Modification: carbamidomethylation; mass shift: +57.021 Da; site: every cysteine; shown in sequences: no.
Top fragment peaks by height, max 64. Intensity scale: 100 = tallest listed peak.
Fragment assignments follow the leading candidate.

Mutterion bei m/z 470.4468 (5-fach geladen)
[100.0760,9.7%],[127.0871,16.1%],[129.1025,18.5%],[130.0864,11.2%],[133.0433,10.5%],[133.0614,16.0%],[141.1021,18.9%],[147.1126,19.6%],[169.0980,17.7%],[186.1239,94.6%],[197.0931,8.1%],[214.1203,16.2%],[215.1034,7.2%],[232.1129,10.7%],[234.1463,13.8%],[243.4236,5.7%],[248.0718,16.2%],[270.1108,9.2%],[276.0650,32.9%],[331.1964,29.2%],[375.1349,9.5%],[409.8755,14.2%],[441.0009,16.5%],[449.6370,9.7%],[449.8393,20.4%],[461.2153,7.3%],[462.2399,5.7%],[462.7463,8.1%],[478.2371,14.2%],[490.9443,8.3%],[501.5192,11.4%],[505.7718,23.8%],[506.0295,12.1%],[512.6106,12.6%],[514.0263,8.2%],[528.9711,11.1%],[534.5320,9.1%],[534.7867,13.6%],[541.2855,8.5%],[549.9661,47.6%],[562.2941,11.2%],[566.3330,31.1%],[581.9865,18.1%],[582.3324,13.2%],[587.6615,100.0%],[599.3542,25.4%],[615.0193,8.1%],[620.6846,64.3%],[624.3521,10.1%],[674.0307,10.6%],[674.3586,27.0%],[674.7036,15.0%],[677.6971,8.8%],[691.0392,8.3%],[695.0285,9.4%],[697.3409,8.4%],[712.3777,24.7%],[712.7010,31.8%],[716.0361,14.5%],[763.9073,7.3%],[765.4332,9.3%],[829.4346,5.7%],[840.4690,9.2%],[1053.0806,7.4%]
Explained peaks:
ion	m/z
y1-H2O	129.1025
y1-NH3	130.0864
immonium C(cam)	133.0433
y1	147.1126
a2	186.1239
b2-NH3	197.0931
b2	214.1203
int. VD	215.1034
y2	234.1463
int. DC-CO	248.0718
int. DC	276.0650
y3	331.1964
int. VDC	375.1349
y4-NH3	461.2153
y4	478.2371
y14+++	549.9661
y15+++	587.6615
y16+++	620.6846
y17+++	674.0307
y6-H2O	674.3586
y18+++	712.3777
y7-CH4SO	765.4332
y7	829.4346
Call: NVDCVLLARHGRQHTIM[+15.9949]PSK
Probability correct: 0.99
Mods: oxidation on M17 | Calculated monoisotopic mass: 2347.2001 Da | Precursor error: -1.1 ppm | Matched intensity: 53% | Bonds covered: 10 of 19 | Source protein: S-methyl-5'-thioadenosine phosphorylase (MTAP, Q13126) | Position in protein: 52-71 | Species: Homo sapiens | Residues the ladder does not order: N1-V2, L7-Q13, H14-I16

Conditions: The sample derives from Homo sapiens. For digestion, trypsin was used. The technique used to fragment the peptides was HCD.